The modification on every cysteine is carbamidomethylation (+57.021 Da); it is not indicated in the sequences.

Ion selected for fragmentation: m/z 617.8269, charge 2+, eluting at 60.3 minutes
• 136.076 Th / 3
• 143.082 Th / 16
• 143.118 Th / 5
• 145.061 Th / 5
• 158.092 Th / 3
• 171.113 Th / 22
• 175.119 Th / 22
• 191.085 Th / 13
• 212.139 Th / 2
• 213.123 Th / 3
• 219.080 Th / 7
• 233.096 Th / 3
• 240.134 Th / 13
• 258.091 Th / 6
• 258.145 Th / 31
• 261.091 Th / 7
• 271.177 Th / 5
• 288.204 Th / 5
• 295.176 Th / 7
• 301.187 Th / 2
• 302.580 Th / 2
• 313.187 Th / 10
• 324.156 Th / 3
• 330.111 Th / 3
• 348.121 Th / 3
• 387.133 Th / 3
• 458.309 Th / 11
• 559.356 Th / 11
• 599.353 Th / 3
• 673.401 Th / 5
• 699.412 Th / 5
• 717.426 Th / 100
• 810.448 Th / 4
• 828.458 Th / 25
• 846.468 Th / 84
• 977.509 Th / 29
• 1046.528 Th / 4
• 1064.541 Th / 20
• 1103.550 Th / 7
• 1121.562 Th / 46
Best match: LGSMETGTGLIR
Probability correct: 99%
Modifications: none; Theoretical neutral mass: 1233.6387 Da; Error: +0.4 ppm; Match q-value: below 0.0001; Organism: Cajanus cajan
Fragment matches: 175.119 y1 | 288.204 y2 | 458.309 y4 | 559.356 y5 | 717.426 y7 | 846.468 y8 | 977.509 y9 | 1064.541 y10 | 1121.562 y11 | 171.113 b2 | 258.145 b3 | 158.092 y1-17 | 271.177 y2-17 | 599.353 y6-17 | 699.412 y7-18 | 828.458 y8-18 | 1046.528 y10-18 | 1103.550 y11-18 | 240.134 b3-18 | 143.118 a2 | 145.061 internal GS | 191.085 internal SM-28 | 219.080 internal SM | 233.096 internal ME-28 | 261.091 internal ME | 330.111 internal SME-18 | 348.121 internal SME

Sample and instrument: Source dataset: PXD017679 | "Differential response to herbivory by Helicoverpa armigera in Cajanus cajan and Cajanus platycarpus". Derived from Cajanus cajan. Conditions of this sample: material: leaf. Enzyme used for proteolysis: trypsin. The data come from Q Exactive HF.